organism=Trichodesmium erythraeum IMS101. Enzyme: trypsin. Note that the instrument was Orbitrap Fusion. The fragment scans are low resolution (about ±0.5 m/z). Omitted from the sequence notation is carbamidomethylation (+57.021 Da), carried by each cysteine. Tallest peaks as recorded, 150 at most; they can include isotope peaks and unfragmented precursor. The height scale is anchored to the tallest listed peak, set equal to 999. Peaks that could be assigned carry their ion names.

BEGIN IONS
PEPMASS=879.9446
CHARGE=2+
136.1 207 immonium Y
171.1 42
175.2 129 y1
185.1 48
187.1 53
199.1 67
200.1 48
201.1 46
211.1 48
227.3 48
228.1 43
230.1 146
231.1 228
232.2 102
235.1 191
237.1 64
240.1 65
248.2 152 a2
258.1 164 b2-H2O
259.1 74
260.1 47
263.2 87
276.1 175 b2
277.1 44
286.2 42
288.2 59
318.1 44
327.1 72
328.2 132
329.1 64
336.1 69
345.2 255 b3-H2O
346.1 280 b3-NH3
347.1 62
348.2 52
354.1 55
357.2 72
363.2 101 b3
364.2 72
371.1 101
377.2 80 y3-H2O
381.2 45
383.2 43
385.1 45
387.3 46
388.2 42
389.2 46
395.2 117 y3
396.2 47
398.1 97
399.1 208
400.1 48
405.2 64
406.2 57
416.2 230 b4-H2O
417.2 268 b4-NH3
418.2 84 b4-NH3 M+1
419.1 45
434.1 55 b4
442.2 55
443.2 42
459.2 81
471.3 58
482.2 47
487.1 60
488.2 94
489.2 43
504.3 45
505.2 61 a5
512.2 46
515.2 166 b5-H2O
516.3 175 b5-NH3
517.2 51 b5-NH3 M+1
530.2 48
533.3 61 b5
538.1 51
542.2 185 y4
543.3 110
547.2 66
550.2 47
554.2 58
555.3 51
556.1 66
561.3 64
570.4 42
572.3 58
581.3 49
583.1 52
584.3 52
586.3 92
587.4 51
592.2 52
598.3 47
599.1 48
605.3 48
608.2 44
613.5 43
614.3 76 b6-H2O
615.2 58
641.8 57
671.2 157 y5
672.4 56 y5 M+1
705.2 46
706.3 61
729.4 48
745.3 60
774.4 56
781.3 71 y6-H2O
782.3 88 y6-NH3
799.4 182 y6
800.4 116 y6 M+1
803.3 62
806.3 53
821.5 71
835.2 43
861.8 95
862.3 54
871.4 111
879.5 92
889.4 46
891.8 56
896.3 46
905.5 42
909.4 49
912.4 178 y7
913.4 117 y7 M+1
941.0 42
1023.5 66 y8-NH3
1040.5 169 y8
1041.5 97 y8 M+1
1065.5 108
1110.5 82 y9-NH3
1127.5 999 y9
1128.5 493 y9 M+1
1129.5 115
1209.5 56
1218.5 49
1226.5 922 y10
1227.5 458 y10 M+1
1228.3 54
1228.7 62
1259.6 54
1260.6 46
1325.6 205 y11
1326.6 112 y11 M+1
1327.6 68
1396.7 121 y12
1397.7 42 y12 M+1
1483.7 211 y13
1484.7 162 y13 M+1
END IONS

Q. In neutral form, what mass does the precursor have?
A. A neutral mass of 1757.875 Da follows from (m/z − 1.00728) × 2.

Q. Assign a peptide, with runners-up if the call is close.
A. {"QFSAVVSQLQEFYGR": 0.99}